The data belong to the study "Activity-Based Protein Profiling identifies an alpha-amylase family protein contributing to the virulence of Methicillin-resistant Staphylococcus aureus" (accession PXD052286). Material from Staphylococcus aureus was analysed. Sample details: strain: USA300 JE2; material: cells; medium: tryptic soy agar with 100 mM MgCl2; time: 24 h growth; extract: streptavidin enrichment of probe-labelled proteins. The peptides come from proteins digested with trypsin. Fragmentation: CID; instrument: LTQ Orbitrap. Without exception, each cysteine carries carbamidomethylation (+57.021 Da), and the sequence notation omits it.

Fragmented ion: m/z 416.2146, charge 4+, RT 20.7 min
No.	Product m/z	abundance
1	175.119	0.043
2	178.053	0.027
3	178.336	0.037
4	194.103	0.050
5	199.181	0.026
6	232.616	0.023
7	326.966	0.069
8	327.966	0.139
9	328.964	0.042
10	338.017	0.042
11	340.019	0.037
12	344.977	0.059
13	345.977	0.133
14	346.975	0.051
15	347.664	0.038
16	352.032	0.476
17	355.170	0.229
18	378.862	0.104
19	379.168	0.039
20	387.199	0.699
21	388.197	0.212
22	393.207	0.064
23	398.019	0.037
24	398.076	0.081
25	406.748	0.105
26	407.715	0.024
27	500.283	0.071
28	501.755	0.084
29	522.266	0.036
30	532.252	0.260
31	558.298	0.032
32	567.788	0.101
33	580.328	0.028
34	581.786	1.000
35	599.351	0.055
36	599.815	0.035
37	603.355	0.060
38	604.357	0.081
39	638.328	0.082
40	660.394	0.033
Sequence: PAASHALHYDVLPDR
Probability correct: 99%
PTMs: none
Monoisotopic mass: 1660.8322 Da
Intensity explained: 59%
Cleavages seen: 7 of 14
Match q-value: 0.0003
Protein: Bacilliredoxin SAV1514 (SAV1514, Q99TX9)
Neutral mass: 1660.829 Da
Order not fixed by the main ion series: A2-H5, A6-H8, Y9-D10, P13-D14
Peaks accounted for:
175.119 → y1
387.199 → y3
194.103 → y3(2+)
500.283 → y4
599.351 → y5
599.815 → y10(2+)
522.266 → y14(3+)
232.616 → b5(2+)
393.207 → b8(2+)
532.252 → b10(2+)
355.170 → b10(3+)
581.786 → b11(2+)
388.197 → b11(3+)
638.328 → b12(2+)